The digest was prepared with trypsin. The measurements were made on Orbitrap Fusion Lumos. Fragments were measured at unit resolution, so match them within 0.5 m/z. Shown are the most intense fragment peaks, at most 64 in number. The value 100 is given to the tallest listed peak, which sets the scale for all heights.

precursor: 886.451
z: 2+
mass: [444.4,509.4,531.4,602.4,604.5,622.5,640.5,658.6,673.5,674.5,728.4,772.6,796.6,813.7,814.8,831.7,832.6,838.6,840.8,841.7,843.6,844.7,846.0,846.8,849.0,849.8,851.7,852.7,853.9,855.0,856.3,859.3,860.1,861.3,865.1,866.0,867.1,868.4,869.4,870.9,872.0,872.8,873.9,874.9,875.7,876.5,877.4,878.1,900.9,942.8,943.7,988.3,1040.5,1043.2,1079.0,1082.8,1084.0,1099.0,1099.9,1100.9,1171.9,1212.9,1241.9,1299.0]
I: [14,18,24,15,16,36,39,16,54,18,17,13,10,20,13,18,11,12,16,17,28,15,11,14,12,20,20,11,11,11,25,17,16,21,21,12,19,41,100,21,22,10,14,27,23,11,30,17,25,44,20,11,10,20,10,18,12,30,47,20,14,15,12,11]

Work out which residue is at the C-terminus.
Arginine, R.

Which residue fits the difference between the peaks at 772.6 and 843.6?
Measured gap 71.0 versus residue mass 71.0: a match to alanine (A).

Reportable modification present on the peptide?
The answer is no.

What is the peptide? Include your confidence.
{"TNSGNSLGVVAVAASPDGR": "high"}

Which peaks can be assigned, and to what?
- y(4), 444.4
- y(5), 531.4
- y(6), 602.4
- y(7), 673.5
- y(8), 772.6
- y(9), 843.6
- y(10), 942.8
- y(12), 1099.0
- y(14), 1299.0
- b(12), 1099.9
- b(14), 1241.9
- b(12)-17, 1082.8
- y(9)+i, 844.7
- y(10)+i, 943.7
- b(12)-17+i, 1084.0
- b(12)+i, 1100.9

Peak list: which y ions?
y4, y5, y6, y7, y8, y9, y10, y12 and y14.